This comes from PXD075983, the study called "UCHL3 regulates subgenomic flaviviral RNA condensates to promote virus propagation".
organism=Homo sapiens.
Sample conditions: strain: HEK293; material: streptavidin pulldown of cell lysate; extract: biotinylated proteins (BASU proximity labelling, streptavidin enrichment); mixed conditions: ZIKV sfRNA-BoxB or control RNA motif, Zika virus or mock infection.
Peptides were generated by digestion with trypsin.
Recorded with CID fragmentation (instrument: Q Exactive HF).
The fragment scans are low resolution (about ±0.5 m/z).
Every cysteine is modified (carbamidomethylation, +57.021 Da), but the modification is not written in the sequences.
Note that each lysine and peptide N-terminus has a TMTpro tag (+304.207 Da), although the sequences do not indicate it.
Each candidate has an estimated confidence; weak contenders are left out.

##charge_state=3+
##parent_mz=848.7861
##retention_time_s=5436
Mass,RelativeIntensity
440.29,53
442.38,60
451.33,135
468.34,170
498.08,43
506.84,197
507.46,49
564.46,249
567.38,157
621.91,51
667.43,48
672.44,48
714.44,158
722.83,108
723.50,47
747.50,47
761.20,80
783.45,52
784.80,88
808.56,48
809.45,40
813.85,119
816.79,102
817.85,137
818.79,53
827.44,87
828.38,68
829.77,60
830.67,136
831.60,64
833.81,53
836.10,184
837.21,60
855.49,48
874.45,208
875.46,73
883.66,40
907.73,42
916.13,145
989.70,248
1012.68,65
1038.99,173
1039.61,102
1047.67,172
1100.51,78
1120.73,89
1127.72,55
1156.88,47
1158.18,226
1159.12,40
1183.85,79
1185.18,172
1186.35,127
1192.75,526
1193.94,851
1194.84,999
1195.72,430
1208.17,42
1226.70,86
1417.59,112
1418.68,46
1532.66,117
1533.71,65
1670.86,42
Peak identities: y4++ 564.46; y11++ 989.70; b4 874.45; y3++ 506.84; y9++ 836.10; b12++ 1047.67; b1 468.34; b3 714.44; b2 567.38; y10++ 916.13; y1 451.33; b10 1532.66; b9 1417.59; y7++ 722.83; y9-NH3++ or y9-H2O++ 827.44; b6 1100.51; b4 13C 875.46; b10 13C 1533.71; y3 1012.68; y2++ 442.38; y4 1127.72; a1 440.29; y5++ 621.91; y6++ 672.44; b9 13C 1418.68; y9 1670.86; y2 883.66
Ranking:
1. YVFCPETTDDEKK - 99%
Theoretical neutral mass: 2543.3399 Da
Matched intensity: 36%
Stretches of unproven order: P5-E6